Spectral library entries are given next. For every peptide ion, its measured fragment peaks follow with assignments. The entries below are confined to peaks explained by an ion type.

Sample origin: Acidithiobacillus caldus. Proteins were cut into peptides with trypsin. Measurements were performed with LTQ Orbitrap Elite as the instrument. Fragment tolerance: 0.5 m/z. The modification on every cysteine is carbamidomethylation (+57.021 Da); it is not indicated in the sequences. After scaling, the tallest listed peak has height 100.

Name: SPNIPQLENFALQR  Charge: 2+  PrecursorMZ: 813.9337
ion 299.1: 3.8 <b3>
ion 384.2: 10.2 <a4>
ion 394.2: 2.3 <b4-H2O>
ion 412.2: 13.9 <b4>
ion 413.2: 1.4 <b4 M+1>
ion 416.3: 1.7 <y3>
ion 487.3: 1.7 <y4>
ion 608.4: 11.8 <y10²⁺>
ion 637.4: 3.0 <b6>
ion 664.9: 2.8 <y11²⁺>
ion 748.5: 4.1 <y6>
ion 804.9: 6.0 <p-H2O²⁺>
ion 877.5: 4.4 <y7>
ion 990.6: 2.2 <y8>
ion 1140.6: 1.5 <b10>
ion 1198.6: 2.1 <y10-NH3>
ion 1215.7: 100.0 <y10>
ion 1216.7: 33.9 <y10 M+1>
Estimated probability: 0.99

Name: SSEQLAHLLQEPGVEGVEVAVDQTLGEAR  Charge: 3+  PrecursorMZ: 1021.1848
ion 375.1: 15.3 <y3>
ion 432.2: 13.6 <y4 or b4>
ion 545.3: 13.4 <y5 or b5>
ion 598.4: 8.1 <b6-H2O>
ion 646.4: 19.0 <y6>
ion 647.3: 9.8 <y6 M+1>
ion 745.5: 10.7 <b14²⁺>
ion 774.5: 13.3 <y7>
ion 838.4: 13.8 <b16²⁺ or a8>
ion 871.5: 22.0 <y8-H2O>
ion 888.4: 17.5 <b17²⁺>
ion 889.4: 50.1 <y8>
ion 890.5: 20.5 <y8 M+1>
ion 952.5: 49.4 <b18²⁺>
ion 988.5: 60.7 <y9>
ion 1002.0: 39.3 <b19²⁺>
ion 1059.5: 56.1 <y10>
ion 1087.1: 38.1 <b21²⁺>
ion 1224.0: 100.0 <y23²⁺>
ion 1236.7: 82.8 <b11>
ion 1344.2: 42.5 <b26²⁺>
ion 1408.7: 60.2 <b27²⁺>
ion 1489.7: 10.5 <b14>
ion 1490.6: 7.6 <b14 M+1>
Estimated probability: 0.99